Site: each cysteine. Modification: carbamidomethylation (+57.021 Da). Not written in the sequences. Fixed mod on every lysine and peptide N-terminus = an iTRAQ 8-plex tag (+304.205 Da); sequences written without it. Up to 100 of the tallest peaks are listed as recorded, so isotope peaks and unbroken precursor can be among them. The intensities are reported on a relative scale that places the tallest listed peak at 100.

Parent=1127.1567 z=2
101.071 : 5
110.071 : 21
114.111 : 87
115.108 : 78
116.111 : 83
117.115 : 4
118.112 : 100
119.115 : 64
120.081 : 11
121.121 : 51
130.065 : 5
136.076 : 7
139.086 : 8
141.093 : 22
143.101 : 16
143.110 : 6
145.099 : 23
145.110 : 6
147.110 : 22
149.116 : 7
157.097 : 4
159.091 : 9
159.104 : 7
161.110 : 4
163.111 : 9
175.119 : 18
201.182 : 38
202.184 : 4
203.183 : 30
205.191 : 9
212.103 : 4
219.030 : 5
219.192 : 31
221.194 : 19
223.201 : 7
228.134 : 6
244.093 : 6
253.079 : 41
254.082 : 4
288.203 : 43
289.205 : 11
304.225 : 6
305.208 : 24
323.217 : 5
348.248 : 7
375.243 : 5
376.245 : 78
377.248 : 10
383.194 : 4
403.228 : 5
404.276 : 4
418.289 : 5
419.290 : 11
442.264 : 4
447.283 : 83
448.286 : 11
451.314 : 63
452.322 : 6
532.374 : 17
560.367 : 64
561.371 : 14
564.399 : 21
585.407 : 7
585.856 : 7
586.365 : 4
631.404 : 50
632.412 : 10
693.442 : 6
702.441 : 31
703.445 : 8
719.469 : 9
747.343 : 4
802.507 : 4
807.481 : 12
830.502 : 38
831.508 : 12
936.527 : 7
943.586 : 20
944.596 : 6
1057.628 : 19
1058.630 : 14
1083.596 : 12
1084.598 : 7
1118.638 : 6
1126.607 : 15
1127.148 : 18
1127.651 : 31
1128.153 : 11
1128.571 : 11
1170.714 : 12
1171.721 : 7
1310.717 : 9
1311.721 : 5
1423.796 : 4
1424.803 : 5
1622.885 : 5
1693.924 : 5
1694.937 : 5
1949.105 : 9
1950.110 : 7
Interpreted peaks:
451.31	y1
564.40	y2
693.44	y3
807.48	y4
936.53	y5
1083.60	y6
1310.72	y8
1423.80	y9
1622.89	y11
1693.92	y12
376.25	b1
447.28	b2
560.37	b3
631.40	b4
702.44	b5
830.50	b6
943.59	b7
1057.63	b8
1170.71	b9
348.25	a1
419.29	a2
532.37	a3
802.51	a6
1118.64	precursor-NH3²⁺
1127.15	precursor²⁺
228.13	int IN
244.09	int EN
101.07	Q immonium
114.11	reporter
115.11	reporter
116.11	reporter
117.12	reporter
118.11	reporter
119.12	reporter
121.12	reporter
377.25	b1 M+1
448.29	b2 M+1
452.32	y1 M+1
561.37	b3 M+1
632.41	b4 M+1
703.45	b5 M+1
831.51	b6 M+1
944.60	b7 M+1
1058.63	b8 M+1
1084.60	y6 M+1
1127.65	precursor²⁺ M+1
1128.15	precursor²⁺ M+2
1171.72	b9 M+1
1311.72	y8 M+1
1424.80	y9 M+1
1694.94	y12 M+1
Top hit: AAIAAQINIFENEIK (0.99)
Theoretical neutral mass: 2252.2990 Da
Matched intensity: 68%
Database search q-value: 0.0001
Precursor neutral mass: 2252.299 Da
Peptide ends: one end was not made by the enzyme

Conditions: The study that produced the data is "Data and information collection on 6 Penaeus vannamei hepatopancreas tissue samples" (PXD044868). The specimen is from Penaeus vannamei. Experimental condition: material: hepatopancreas; treatment: white spot syndrome virus infection; time: 12 h post infection. Peptides were produced with trypsin as the protease. Data were collected on Q Exactive HF.